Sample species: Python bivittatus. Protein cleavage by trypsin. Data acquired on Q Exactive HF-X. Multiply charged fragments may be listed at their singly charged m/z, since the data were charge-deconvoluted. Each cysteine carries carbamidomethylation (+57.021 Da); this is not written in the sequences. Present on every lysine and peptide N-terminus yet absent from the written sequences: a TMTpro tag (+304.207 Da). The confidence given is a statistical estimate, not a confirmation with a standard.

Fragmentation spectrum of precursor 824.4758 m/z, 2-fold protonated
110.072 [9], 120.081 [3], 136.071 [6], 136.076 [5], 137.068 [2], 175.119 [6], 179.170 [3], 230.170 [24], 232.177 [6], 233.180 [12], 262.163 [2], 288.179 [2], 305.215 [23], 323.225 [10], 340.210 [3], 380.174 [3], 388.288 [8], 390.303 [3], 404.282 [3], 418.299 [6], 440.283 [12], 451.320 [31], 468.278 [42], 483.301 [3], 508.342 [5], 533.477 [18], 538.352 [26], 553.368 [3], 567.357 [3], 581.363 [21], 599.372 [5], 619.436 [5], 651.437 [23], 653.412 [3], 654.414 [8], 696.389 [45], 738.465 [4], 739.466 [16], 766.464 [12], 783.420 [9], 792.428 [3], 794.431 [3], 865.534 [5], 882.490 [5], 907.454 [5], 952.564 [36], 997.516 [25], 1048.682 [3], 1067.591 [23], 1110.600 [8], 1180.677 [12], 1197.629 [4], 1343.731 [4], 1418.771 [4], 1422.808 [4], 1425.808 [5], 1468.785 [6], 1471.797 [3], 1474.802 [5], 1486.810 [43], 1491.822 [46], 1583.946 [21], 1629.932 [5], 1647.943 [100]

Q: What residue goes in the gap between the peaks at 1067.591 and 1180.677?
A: Difference 113.086, in line with leucine or isoleucine (L/I) (residue mass 113.084).

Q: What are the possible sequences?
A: YLN[Deamidated]SVDISK - 99%

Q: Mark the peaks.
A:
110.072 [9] [?], 120.081 [3] [?], 136.071 [6] [?], 136.076 [5] [immonium Y], 137.068 [2] [?], 175.119 [6] [?], 179.170 [3] [?], 230.170 [24] [?], 232.177 [6] [?], 233.180 [12] [?], 262.163 [2] [?], 288.179 [2] [?], 305.215 [23] [intact tag], 323.225 [10] [?], 340.210 [3] [?], 380.174 [3] [?], 388.288 [8] [?], 390.303 [3] [?], 404.282 [3] [?], 418.299 [6] [?], 440.283 [12] [a1], 451.320 [31] [y1], 468.278 [42] [b1], 483.301 [3] [?], 508.342 [5] [?], 533.477 [18] [?], 538.352 [26] [y2], 553.368 [3] [a2], 567.357 [3] [?], 581.363 [21] [b2], 599.372 [5] [?], 619.436 [5] [?], 651.437 [23] [y3], 653.412 [3] [?], 654.414 [8] [?], 696.389 [45] [b3], 738.465 [4] [?], 739.466 [16] [?], 766.464 [12] [y4], 783.420 [9] [b4], 792.428 [3] [?], 794.431 [3] [?], 865.534 [5] [y5], 882.490 [5] [b5], 907.454 [5] [?], 952.564 [36] [y6], 997.516 [25] [b6], 1048.682 [3] [?], 1067.591 [23] [y7], 1110.600 [8] [b7], 1180.677 [12] [y8], 1197.629 [4] [b8], 1343.731 [4] [?], 1418.771 [4] [?], 1422.808 [4] [?], 1425.808 [5] [?], 1468.785 [6] [?], 1471.797 [3] [?], 1474.802 [5] [?], 1486.810 [43] [?], 1491.822 [46] [?], 1583.946 [21] [?], 1629.932 [5] [?], 1647.943 [100] [parent]

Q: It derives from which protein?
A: Isoamyl acetate-hydrolyzing esterase 1 homolog (IAH1, A0A9F2R996), residues 117 to 125.

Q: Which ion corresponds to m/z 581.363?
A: m/z: 581.363 | Ion: b2 | Description: the first 2 residues (YL), charge 1+